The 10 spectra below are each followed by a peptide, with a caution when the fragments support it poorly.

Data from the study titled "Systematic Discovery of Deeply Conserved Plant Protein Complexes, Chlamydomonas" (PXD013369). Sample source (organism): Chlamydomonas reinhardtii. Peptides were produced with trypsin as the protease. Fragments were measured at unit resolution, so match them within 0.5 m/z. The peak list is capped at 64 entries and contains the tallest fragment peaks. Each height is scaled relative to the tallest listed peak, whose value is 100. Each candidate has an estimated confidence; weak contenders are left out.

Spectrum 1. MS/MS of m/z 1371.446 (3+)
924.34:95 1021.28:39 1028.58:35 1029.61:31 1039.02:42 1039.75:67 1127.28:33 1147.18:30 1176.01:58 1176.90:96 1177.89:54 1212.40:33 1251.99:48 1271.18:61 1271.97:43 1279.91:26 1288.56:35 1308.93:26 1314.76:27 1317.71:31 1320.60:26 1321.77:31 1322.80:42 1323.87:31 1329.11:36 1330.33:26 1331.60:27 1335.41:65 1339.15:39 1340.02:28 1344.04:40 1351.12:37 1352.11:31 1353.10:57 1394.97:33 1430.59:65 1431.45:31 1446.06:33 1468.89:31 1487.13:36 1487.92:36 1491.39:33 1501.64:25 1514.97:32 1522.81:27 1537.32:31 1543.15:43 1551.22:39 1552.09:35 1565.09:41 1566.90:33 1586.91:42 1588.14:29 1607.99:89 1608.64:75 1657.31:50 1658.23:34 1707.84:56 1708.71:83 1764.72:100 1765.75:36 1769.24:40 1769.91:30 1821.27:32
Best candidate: KTQLLLTVLQLVGQGNVLDRPN[Deamidated]PGIAPVHVSYDNTLVK selected as M+1
Posterior probability: 0.45
Runners-up: KTQLLLTVLQLVGQGN[Deamidated]VLDRPNPGIAPVHVSYDNTLVK selected as M+1 [0.05]
Neutral mass: 4111.316 Da (M+1 peak)
Ions assigned for the first candidate: 1039.02 (y9) | 1176.01 (y10) | 1039.75 (y19(2+)) | 1353.10 (y25(2+)) | 1764.72 (y33(2+)) | 1821.27 (y34(2+)) | 1351.12 (b12) | 1769.91 (b33(2+)) | 1279.91 (y24-H2O(2+)) | 1352.11 (b12 iso1)

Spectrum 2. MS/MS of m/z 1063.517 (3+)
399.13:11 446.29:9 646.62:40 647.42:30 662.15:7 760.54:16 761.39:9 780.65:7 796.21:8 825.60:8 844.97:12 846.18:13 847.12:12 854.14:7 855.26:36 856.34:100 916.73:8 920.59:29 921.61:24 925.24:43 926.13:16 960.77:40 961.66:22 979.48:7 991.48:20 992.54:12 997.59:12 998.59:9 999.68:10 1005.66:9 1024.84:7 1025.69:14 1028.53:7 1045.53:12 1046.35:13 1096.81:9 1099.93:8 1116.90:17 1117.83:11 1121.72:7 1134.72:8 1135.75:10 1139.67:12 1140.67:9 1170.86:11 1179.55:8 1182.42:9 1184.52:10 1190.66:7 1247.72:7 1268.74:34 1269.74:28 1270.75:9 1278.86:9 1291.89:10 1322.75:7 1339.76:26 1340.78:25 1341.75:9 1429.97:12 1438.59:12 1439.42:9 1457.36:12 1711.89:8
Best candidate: LAQPAATTATAAAEAPTASTGSGGAAAC[Carbamidomethyl]GGAEGLTR selected as M+1
Posterior probability: 0.90
Formula: C129H215N41O51S; Protein's organism: Chlamydomonas reinhardtii; Neutral mass: 3187.529 Da (M+1 peak)
Ions assigned: 446.29 (y4) | 646.62 (y6) | 760.54 (y8) | 920.59 (y9) | 991.48 (y10) | 1190.66 (y13) | 1247.72 (y14) | 925.24 (y21(2+)) | 960.77 (y22(2+)) | 1024.84 (y23(2+)) | 1182.42 (y27(2+)) | 1438.59 (y33(2+)) | 825.60 (b9) | 997.59 (b11) | 1139.67 (b13) | 1268.74 (b14) | 1339.76 (b15) | 999.68 (b23(2+)) | 1134.72 (b27(2+)) | 1045.53 (y11-NH3) | 979.48 (b11-H2O) | 1121.72 (b13-H2O) | 1322.75 (b15-NH3) | 796.21 (b18-H2O(2+)) | 761.39 (y8 iso1) | 992.54 (y10 iso1) | 998.59 (b11 iso1) | 1140.67 (b13 iso1) | 1269.74 (b14 iso1) | 1340.78 (b15 iso1)

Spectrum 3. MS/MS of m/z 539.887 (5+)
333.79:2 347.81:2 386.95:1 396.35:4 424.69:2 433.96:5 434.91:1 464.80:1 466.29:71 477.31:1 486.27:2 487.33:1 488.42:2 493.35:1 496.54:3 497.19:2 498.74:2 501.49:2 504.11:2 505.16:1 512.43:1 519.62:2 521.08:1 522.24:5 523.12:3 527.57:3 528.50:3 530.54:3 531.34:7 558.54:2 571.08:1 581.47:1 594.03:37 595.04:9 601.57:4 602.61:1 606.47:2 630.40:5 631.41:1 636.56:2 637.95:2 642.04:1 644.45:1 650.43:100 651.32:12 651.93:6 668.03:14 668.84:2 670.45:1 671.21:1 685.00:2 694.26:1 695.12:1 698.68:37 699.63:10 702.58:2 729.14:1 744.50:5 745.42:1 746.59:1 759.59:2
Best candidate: C[Carbamidomethyl]RDYVLGHNALPPLLEQLKENSK selected as M+1
Posterior probability: 0.98
Formula: C118H192N34O36S; Protein's organism: Chlamydomonas reinhardtii; Neutral mass: 2694.399 Da (M+1 peak)
Ions assigned: 698.68 (y12(2+)) | 668.03 (y18(3+)) | 594.03 (b10(2+)) | 466.29 (y12(3+) or b12(3+))

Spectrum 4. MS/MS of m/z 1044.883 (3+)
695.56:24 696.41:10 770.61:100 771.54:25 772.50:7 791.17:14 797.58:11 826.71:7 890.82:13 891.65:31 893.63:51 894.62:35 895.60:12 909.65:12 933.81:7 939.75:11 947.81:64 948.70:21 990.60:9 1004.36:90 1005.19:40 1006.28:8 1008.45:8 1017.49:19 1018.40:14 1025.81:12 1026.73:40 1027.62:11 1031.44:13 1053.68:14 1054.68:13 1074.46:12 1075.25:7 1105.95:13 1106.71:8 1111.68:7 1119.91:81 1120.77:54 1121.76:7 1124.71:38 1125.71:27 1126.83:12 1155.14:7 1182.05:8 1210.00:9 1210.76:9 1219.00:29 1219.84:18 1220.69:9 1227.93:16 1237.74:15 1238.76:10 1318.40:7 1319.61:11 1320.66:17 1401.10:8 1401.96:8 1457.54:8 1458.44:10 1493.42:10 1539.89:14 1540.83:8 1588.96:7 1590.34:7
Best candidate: TRPEQIVAHAN[Deamidated]EYAAELLAC[Carbamidomethyl]PTPPGLLAK selected as M+1
Posterior probability: 0.60
Runners-up: TRPEQIVAHANEYAAELLAC[Carbamidomethyl]PTPPGLLAK selected as M+2 [0.25]
The 1 Da shift has two readings: isotope or deamidation.
Neutral mass: 3131.627 Da (M+1 peak)
Ions assigned for the first candidate: 695.56 (y7) | 893.63 (y9) | 1053.68 (y10) | 1124.71 (y11) | 1237.74 (y12) | 891.65 (b16(2+)) | 947.81 (b17(2+)) | 1004.36 (b18(2+)) | 1493.42 (b28(2+)) | 696.41 (y7 iso1) | 894.62 (y9 iso1) | 1125.71 (y11 iso1) | 1238.76 (y12 iso1)

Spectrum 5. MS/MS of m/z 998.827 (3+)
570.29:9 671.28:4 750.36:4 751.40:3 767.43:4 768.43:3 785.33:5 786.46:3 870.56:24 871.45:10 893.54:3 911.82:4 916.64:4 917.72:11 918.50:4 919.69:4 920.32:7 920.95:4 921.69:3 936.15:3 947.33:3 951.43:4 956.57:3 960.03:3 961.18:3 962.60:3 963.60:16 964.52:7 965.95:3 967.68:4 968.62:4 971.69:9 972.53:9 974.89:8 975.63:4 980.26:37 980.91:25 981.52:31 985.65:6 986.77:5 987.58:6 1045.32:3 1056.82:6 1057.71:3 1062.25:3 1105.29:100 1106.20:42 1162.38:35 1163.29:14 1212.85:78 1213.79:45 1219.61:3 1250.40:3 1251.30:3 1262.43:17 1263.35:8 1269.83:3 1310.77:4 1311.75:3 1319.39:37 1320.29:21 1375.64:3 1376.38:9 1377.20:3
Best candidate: DQINVTNPWSVPVDLFFYREPEEAK selected as M+1
Posterior probability: 0.85
Formula: C138H201N33O42; Protein's organism: Chlamydomonas reinhardtii; Neutral mass: 2993.459 Da (M+1 peak)
Ions assigned: 870.56 (y14(2+)) | 963.60 (y16(2+)) | 1105.29 (y18(2+)) | 1162.38 (y19(2+)) | 1212.85 (y20(2+)) | 1262.43 (y21(2+)) | 1319.39 (y22(2+)) | 917.72 (y23(3+)) | 570.29 (b5) | 671.28 (b6) | 785.33 (b7) | 767.43 (b7-H2O) | 786.46 (b7 iso1)

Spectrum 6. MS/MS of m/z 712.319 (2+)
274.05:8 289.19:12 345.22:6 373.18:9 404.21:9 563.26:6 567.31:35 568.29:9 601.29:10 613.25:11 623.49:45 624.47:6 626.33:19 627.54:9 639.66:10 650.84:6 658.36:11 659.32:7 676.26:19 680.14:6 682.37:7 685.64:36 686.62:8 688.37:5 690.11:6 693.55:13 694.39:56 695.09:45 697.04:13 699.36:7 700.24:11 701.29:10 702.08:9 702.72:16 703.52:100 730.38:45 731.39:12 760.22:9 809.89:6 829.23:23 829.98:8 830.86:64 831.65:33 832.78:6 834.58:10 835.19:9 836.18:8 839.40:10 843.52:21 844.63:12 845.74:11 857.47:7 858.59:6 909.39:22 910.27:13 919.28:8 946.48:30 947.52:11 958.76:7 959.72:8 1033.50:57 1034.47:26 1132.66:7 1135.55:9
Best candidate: FGSVSCLYYDNR
Posterior probability: 0.99
Formula: C63H90N16O20S; Neutral mass: 1422.623 Da
Ions assigned: 289.19 (y2) | 404.21 (y3) | 567.31 (y4) | 730.38 (y5) | 843.52 (y6) | 946.48 (y7) | 1033.50 (y8) | 1132.66 (y9) | 694.39 (b7) | 857.47 (b8) | 1135.55 (b10) | 274.05 (b3-H2O) | 373.18 (b4-H2O) | 563.26 (b6-H2O) | 839.40 (b8-H2O) | 703.52 (prec-H2O(2+)) | 568.29 (y4 iso1) | 731.39 (y5 iso1) | 844.63 (y6 iso1) | 947.52 (y7 iso1) | 1034.47 (y8 iso1)

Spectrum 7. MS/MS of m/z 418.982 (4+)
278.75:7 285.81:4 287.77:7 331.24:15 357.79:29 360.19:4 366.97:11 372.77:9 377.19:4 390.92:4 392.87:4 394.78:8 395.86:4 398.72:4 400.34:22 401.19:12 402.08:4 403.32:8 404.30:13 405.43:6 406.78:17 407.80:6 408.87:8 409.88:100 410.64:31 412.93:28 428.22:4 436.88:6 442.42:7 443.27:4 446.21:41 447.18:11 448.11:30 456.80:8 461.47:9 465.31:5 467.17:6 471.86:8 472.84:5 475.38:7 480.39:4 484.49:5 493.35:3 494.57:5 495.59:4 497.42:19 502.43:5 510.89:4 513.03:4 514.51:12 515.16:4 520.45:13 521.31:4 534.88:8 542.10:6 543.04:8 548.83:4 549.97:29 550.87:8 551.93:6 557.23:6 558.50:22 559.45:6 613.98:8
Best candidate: IKEAQEKTGLQDGVR selected as M+1
Posterior probability: 0.99
Formula: C70H122N22O25; Protein's organism: Chlamydomonas reinhardtii; Neutral mass: 1671.899 Da (M+1 peak)
Ions assigned: 331.24 (y3) | 446.21 (y4) | 372.77 (y7(2+)) | 549.97 (b10(2+)) | 613.98 (b11(2+)) | 409.88 (b11(3+)) | 447.18 (y4 iso1)

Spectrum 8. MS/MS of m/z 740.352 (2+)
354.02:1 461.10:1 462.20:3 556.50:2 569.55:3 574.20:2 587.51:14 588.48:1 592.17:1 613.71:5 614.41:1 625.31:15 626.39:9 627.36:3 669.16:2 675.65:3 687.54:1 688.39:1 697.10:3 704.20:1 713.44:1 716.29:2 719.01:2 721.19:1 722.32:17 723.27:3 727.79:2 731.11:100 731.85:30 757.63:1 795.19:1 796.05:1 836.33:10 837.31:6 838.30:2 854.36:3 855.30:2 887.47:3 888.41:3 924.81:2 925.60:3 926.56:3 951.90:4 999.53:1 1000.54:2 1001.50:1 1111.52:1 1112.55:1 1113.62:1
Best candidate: EPDHIFDYPAFK selected as M+1
Posterior probability: 0.99
Formula: C71H95N15O20; Protein's organism: Chlamydomonas reinhardtii; Neutral mass: 1478.689 Da (M+1 peak)
Ions assigned: 462.20 (y4) | 625.31 (y5) | 887.47 (y7) | 569.55 (y9(2+)) | 854.36 (b7) | 722.32 (y6-H2O) | 574.20 (b5-H2O) | 836.33 (b7-H2O) | 731.11 (prec-H2O(2+)) | 837.31 (b7-H2O iso1)

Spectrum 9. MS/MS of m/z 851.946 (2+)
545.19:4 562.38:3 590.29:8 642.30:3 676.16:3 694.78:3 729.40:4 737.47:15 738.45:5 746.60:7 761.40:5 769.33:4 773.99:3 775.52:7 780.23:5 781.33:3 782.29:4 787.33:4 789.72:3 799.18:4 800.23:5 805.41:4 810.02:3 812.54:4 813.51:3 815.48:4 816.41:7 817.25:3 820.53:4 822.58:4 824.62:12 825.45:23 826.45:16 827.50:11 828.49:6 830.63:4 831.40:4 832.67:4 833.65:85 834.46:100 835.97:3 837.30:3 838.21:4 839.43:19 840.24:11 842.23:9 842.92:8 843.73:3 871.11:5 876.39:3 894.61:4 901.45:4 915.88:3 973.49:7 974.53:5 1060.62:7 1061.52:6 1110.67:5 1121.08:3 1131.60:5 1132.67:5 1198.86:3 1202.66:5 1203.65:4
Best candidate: EAADLAASFPALAADLR selected as M+1
Posterior probability: 0.70
Neutral mass: 1701.877 Da (M+1 peak)
Ions assigned: 545.19 (y5) | 826.45 (y8) | 1060.62 (y10) | 1131.60 (y11) | 1202.66 (y12) | 642.30 (b7) | 876.39 (b9) | 842.23 (prec-H2O(2+)) | 1061.52 (y10 iso1) | 1203.65 (y12 iso1)

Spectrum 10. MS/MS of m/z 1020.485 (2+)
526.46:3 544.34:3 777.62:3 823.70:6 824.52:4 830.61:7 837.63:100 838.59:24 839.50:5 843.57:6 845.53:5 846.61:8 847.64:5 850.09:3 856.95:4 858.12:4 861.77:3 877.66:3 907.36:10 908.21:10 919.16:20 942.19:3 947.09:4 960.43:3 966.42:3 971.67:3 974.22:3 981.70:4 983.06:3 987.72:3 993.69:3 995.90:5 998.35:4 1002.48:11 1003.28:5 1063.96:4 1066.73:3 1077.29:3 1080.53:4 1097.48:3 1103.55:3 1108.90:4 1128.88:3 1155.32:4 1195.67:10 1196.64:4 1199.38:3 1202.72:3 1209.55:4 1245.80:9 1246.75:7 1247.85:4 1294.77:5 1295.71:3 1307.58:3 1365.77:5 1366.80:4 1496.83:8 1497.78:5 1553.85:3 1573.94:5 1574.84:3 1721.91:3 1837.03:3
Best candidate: RHPNGFEIEDVAMGPAN[Deamidated]GK
Posterior probability: 0.98
Formula: C87H134N26O29S; Protein's organism: Chlamydomonas reinhardtii; Neutral mass: 2038.955 Da
Ions assigned: 845.53 (y9) | 1202.72 (y12) | 1080.53 (b9) | 1195.67 (b10) | 1294.77 (b11) | 1365.77 (b12) | 1496.83 (b13) | 1553.85 (b14) | 1721.91 (b16) | 1837.03 (b17) | 919.16 (b17(2+)) | 526.46 (y6-H2O) | 1196.64 (b10 iso1) | 1295.71 (b11 iso1) | 1366.80 (b12 iso1) | 1497.78 (b13 iso1)